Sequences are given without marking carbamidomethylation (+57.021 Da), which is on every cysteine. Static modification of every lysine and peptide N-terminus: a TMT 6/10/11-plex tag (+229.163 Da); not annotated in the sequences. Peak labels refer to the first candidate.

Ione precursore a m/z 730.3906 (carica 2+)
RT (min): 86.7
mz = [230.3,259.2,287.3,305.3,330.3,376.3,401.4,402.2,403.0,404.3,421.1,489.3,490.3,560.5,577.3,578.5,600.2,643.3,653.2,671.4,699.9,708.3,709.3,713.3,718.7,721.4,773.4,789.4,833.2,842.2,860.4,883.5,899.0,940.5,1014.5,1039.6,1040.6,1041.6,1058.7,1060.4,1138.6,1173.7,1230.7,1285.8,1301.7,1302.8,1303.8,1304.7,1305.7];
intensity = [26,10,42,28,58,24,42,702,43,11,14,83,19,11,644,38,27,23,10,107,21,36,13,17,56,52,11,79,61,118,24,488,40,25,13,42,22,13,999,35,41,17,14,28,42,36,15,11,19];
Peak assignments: 577.3 y5; 789.4 y7 +PD; 860.4 y8 +A; 1058.7 y10 +PT; 287.3 b1 +G; 402.2 b2 +D; 600.2 b4 +PT; 671.4 b5 +A; 883.5 b7 +PD; 940.5 b8 +G; 1039.6 b9 +V; 1138.6 b10 +V; 1285.8 b11 +F; 305.3 y2-NH3; 259.2 a1; 643.3 a5; 721.4 p-H2O++; 403.0 b2 isotope; 578.5 y5 isotope
Interpretation: GDPTAPDGVVFR 99%
Molecular formula: C62[13C]4H103N16[15N]O20; Calculated mass: 1458.7670 Da; Error: -0.2 ppm; Share of listed intensity explained: 79%; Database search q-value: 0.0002; Organism: Paratrimastix pyriformis; Precursor neutral mass: 1458.767 Da

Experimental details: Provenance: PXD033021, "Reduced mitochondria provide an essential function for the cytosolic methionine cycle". Derived from Paratrimastix pyriformis. Conditions of this sample: material: cells; tmt channels: differential centrifugation subcellular fractions (LOPIT). The protease here was trypsin. Peptides were fragmented with CID and the spectra were recorded on Orbitrap Fusion. MS2 resolution: low (0.5 m/z tolerance).